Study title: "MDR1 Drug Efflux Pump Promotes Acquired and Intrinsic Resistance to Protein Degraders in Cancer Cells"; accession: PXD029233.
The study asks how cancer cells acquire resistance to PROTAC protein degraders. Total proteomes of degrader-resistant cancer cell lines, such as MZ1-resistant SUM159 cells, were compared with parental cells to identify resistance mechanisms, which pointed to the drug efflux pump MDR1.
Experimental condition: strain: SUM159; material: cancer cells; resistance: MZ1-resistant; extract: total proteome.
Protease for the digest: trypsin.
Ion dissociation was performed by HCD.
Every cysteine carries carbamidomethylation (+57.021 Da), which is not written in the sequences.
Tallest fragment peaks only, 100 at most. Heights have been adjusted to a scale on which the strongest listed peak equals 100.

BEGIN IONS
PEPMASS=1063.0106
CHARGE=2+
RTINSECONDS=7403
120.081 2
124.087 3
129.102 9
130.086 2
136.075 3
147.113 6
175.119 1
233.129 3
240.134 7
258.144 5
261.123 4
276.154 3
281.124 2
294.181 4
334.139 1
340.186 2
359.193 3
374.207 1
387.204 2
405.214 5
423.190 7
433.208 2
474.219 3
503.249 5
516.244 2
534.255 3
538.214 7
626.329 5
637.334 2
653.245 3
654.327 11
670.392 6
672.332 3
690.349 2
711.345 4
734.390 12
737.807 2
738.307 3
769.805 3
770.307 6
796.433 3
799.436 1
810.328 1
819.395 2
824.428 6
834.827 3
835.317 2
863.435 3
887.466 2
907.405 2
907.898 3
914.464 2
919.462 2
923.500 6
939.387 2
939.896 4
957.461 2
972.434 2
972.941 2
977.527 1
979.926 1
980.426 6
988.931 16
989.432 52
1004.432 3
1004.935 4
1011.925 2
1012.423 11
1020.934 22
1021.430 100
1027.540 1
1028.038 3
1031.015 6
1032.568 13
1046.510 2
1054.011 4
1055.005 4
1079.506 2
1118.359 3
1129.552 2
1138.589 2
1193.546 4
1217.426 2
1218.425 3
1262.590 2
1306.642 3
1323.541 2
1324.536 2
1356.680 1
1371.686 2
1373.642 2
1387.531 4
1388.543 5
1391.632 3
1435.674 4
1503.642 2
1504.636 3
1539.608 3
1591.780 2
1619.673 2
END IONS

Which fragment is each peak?
147.113 y_1 +K, 294.181 y_2 +F, 637.334 y_5 +PM(+15.99)V, 734.390 y_6 +P, 863.435 y_7 +E, 1079.506 y_9 +TD, 1193.546 y_10 +N, 1306.642 y_11 +L, 1435.674 y_12 +E, 1591.780 y_14 +GV, 258.144 b_2 +EK, 405.214 b_3 +F, 534.255 b_4 +E, 690.349 b_6 +GV, 819.395 b_7 +E, 1046.510 b_9 +LN, 1262.590 b_11 +TD, 1391.632 b_12 +E, 129.102 y_1-18, 130.086 y_1-17, 670.392 y_6-64, 799.436 y_7-64, 1371.686 y_12-64, 240.134 b_2-18, 387.204 b_3-18, 516.244 b_4-18, 672.332 b_6-18, 914.464 b_8-18, 1129.552 b_10-18, 907.405 b_16-18^2, 907.898 b_16-17^2, 1031.015 parent-64^2, 1054.011 parent-18^2, 120.081 immonium F

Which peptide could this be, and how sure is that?
EKFEGVELNTDEPPM(+15.99)VFK
Reliability: almost certain, 99%
Other possibilities: -

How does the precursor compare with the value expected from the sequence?
Taking 1063.0115 as the calculated m/z, the error equals -0.9 ppm.

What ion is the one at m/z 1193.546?
The peak at m/z 1193.546 is assigned to y_10, which represents the last 10 residues (NTDEPPMVFK), charge 1+.